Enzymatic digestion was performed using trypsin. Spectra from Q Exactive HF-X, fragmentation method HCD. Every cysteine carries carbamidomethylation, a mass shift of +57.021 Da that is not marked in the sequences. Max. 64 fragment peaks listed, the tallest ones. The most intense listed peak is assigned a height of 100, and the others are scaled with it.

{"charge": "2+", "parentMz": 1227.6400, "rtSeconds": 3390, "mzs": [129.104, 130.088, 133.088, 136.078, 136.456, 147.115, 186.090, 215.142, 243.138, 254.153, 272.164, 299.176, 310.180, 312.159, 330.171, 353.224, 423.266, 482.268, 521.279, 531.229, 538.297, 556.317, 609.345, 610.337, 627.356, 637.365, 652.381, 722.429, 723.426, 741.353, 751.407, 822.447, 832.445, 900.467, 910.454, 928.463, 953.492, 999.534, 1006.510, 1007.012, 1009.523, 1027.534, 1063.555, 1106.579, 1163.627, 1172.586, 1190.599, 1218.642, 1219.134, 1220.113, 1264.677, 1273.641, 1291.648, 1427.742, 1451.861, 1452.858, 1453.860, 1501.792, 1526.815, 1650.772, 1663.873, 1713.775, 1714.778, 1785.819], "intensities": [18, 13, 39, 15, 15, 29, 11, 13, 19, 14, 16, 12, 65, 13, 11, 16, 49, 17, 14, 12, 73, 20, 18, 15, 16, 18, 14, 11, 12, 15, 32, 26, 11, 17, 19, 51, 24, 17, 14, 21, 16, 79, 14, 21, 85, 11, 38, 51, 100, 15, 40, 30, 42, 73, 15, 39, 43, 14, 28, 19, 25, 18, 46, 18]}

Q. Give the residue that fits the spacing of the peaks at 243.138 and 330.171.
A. gap=87.033; residue=serine (S); residue mass=87.032

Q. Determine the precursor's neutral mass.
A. Multiplying (m/z − 1.00728) by 2 gives a neutral mass of 2453.265 Da.

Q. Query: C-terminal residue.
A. Residue: lysine (K).

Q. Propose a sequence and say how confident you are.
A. EISLGYQHVYTPIMANVDLYK
Chance of being right: 0.99

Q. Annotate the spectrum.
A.
y1 147.115
y2 310.180
y3 423.266
y4 538.297
y5 637.365
y6 751.407
y7 822.447
y8 953.492
y10 1163.627
y11 1264.677
y12 1427.742
y13 1526.815
y14 1663.873
y14(2+) 832.445
y17(2+) 1006.510
y19(2+) 1106.579
b2 243.138
b3 330.171
b8 928.463
b9 1027.534
b10 1190.599
b11 1291.648
b13 1501.792
y1-H2O 129.104
y1-NH3 130.088
b3-H2O 312.159
b5-H2O 482.268
b8-H2O 910.454
b9-H2O 1009.523
b10-H2O 1172.586
b11-H2O 1273.641
a2 215.142
a8 900.467
a9 999.534
precursor-H2O(2+) 1218.642
precursor-NH3(2+) 1219.134
internal-AN 186.090
Y immonium 136.078
y17(2+) 13C 1007.012